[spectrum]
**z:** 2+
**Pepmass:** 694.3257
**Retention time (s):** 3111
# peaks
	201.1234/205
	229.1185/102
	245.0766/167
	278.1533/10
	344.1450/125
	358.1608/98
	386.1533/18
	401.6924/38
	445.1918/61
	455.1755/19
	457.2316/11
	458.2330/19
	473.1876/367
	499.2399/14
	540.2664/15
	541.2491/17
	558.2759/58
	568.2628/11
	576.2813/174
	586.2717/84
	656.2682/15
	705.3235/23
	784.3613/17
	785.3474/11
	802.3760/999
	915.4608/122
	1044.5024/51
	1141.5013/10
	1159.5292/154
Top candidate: DIDELPEPSNMK
Posterior probability: 0.99
Runners-up: none in contention
Precursor mass error: +2.3 ppm | Explained intensity: 97% | Backbone bonds with an ion: 7 of 11 | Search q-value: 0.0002 | Protein match: Pre-mRNA-splicing factor cwf28 (cwf28, O43031) | Protein positions: 175-186 | Organism: Schizosaccharomyces pombe | Measured neutral mass: 1386.637 Da | Residues the ladder does not order: D1-I2, P8-N10, M11-K12
Peak identities: 201.1234 (a2); 229.1185 (b2); 245.0766 (internal DE); 278.1533 (y2); 344.1450 (b3); 358.1608 (internal IDE); 401.6924 (y7^2); 445.1918 (a4); 455.1755 (b4-H2O); 458.2330 (y8^2); 473.1876 (b4); 558.2759 (y5-H2O); 568.2628 (b5-H2O); 576.2813 (y5); 586.2717 (b5); 656.2682 (internal PEPSNM); 705.3235 (y6); 784.3613 (y7-H2O); 785.3474 (y7-NH3); 802.3760 (y7); 915.4608 (y8); 1044.5024 (y9); 1159.5292 (y10)

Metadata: Sample organism: Schizosaccharomyces pombe. Sample conditions: strain: h- cwf28-TAP::KanMX4; genotype: Cwf28 C-terminally TAP-tagged; material: tandem affinity purification eluate from cells; treatment: bait: Cwf28-TAP; medium: YE + 5S, 32 °C; extract: tandem affinity purification, tryptic digest. Enzyme used for proteolysis: trypsin. Which instrument and fragmentation? LTQ Orbitrap Elite and HCD.